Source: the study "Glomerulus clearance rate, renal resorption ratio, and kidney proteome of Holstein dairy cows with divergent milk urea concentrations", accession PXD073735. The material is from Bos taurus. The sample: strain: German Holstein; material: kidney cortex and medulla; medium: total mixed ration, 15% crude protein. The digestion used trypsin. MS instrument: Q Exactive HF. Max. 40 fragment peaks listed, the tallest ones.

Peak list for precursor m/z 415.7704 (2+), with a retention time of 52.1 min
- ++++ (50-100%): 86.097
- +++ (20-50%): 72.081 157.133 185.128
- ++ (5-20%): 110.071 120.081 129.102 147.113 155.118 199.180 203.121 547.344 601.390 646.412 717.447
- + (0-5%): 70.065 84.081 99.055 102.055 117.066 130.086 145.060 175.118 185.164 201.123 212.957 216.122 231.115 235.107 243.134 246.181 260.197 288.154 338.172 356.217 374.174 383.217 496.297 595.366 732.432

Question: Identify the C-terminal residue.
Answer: That is lysine (K).

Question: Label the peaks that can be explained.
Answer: 147.113 (y(1)) | 260.197 (y(2)) | 547.344 (y(5)) | 646.412 (y(6)) | 717.447 (y(7)) | 185.128 (b(2)) | 129.102 (y(1)-H2O) | 130.086 (y(1)-NH3) | 157.133 (a(2)) | 201.123 (int. SL) | 288.154 (int. SSL) | 72.081 (imm V) | 84.081 (imm K-NH3) | 86.097 (imm L/I)

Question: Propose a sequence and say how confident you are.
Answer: LAVSSLLK
Confidence: secure

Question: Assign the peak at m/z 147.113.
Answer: Ion: y(1). m/z: 147.113. Corresponds to the last residue (K), charge 1+.

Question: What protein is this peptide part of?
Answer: Protein MON2 homolog (MON2, A0AAA9T6Y7), residues 1465 to 1472.